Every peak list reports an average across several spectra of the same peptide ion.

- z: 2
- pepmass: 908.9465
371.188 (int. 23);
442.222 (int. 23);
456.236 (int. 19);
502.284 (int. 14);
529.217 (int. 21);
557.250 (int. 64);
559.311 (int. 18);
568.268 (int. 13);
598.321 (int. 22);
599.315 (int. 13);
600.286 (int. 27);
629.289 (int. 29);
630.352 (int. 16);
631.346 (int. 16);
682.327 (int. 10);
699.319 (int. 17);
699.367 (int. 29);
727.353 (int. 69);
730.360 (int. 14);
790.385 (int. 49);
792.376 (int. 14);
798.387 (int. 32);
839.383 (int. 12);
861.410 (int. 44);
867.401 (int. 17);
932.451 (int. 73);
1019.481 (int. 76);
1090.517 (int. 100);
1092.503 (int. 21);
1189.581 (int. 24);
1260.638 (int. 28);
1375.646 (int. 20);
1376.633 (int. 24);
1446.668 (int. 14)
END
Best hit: VAEAADAVASAAC(+57.02)AGEVVR
P(correct): 0.99
Molecular formula: C74H125N23O28S; Calculated monoisotopic mass: 1815.8785 Da; Matched intensity: 75%; Cleavages seen: 12 of 18; Stretches of unproven order: V1-A4, E16-R19
Explained peaks: y11 (1090.517) | y10 (1019.481) | y9 (932.451) | b8 (727.353) | b6 (557.250) | y7 (790.385) | y8 (861.410) | b9 (798.387) | a8 (699.367) | y13 (1260.638) | y14 iso1 (1376.633) | y12 (1189.581) | b4 (371.188) | b5 (442.222) | y14 (1375.646) | y5 (559.311) | b10-H2O (867.401) | y6 (630.352) | y15 (1446.668) | y4 (502.284)

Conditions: The biological source of the sample is Zea mays. The peptide ions were fragmented by CID.